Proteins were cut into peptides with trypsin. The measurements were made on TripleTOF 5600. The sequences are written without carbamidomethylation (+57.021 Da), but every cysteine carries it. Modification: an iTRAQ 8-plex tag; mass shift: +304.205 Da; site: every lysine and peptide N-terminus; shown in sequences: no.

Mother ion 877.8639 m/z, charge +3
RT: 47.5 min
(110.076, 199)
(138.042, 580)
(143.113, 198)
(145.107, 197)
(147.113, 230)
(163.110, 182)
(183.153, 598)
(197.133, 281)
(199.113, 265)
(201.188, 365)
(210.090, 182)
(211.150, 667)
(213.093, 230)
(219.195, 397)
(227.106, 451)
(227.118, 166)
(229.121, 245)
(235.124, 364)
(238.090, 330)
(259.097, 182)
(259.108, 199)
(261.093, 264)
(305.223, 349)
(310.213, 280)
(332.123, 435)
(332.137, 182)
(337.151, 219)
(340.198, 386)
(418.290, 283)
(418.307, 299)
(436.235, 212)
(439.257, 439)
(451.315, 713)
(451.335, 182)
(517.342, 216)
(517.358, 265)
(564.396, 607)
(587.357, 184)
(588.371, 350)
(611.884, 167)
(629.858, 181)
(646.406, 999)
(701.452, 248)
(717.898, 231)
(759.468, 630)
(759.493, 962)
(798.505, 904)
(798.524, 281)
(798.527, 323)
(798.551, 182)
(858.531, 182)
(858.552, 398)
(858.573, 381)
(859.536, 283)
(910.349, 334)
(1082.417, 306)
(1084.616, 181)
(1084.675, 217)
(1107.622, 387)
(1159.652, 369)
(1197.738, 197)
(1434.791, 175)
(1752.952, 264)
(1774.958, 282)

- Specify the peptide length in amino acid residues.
  18 residues in total.

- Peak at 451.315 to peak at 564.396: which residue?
  The gap comes to 113.081. The residue that fits is leucine or isoleucine (L/I), residue mass 113.084.

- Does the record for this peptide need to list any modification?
  Modifications to report: none.

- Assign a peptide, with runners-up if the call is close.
  #1 LVEIVPELPDPVLDPHIK | 99%

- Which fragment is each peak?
  418.290 (b1) | 451.315 (y1) | 517.358 (b2) | 564.396 (y2) | 611.884 (y8++) | 646.406 (b3) | 701.452 (y3) | 717.898 (y10++) | 759.493 (b4) | 798.505 (y4) | 858.552 (b5) | 1084.675 (b7) | 1107.622 (y17++) | 1197.738 (b8) | 1434.791 (y10)

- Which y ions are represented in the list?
  y1, y2, y3, y4, y8, y10 and y17.

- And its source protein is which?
  Histidinol dehydrogenase, chloroplastic (Ahy_B04g069882, A0A444ZDW2), residues 191 to 208.